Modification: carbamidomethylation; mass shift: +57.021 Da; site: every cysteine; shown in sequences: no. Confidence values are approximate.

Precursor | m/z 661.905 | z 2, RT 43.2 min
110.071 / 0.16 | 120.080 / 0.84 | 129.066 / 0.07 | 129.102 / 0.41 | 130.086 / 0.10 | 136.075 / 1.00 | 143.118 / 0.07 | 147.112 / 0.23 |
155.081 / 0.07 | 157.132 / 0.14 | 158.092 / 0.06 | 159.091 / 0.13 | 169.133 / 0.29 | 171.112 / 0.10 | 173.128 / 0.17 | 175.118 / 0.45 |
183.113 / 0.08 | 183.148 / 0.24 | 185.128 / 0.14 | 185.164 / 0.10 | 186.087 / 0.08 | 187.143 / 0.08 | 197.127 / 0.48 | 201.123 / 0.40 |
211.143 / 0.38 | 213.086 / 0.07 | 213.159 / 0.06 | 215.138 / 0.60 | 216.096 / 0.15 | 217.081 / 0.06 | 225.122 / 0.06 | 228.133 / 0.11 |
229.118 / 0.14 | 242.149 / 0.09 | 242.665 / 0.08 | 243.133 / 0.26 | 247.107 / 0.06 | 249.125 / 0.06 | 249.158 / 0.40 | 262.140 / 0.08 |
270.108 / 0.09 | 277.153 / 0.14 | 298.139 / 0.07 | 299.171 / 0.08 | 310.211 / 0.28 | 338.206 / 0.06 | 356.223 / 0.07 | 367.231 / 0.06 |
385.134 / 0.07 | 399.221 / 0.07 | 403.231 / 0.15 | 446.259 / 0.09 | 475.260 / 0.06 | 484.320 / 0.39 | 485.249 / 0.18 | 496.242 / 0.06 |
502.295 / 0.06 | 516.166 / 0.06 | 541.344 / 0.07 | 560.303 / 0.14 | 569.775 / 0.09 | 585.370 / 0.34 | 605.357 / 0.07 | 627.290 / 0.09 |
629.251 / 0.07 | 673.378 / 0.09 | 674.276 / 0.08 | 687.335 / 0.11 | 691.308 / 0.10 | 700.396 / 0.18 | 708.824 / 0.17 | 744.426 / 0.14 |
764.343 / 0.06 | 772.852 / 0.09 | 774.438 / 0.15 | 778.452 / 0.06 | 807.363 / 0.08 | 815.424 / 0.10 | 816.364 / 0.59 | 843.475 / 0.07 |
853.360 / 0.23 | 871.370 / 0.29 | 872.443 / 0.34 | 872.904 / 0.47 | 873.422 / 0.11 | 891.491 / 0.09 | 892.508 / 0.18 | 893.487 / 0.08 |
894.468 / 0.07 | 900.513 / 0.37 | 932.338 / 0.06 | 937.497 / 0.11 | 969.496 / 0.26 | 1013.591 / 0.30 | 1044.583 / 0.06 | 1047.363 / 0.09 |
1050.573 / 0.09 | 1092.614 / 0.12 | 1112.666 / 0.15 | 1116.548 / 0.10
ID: LPVLGVELVGAGAK [almost certain]
Elemental formula: C61H107N15O17; Intensity explained: 19%; Bonds covered: 8 of 13; Observed mass: 1321.795 Da
Ions assigned:
- 147.112: y1
- 403.231: y5
- 502.295: y6
- 744.426: y8
- 900.513: y10
- 1013.591: y11
- 1112.666: y12
- 605.357: y13 2+
- 211.143: b2
- 310.211: b3
- 129.102: y1-H2O
- 130.086: y1-NH3
- 201.123: y2-NH3
- 183.148: a2
Probable second peptide in the scan: YIADNNIQLYTINAIDK, charge 3, m/z 661.35; its peaks: y2 262.140, b2 277.153, y4 446.259, y5 560.303, y8 937.497, y9 1050.573

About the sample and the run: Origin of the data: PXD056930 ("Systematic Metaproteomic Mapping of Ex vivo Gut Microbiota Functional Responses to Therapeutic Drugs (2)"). Digestion protease: trypsin. Instrument: Orbitrap Exploris 480; fragmentation: HCD.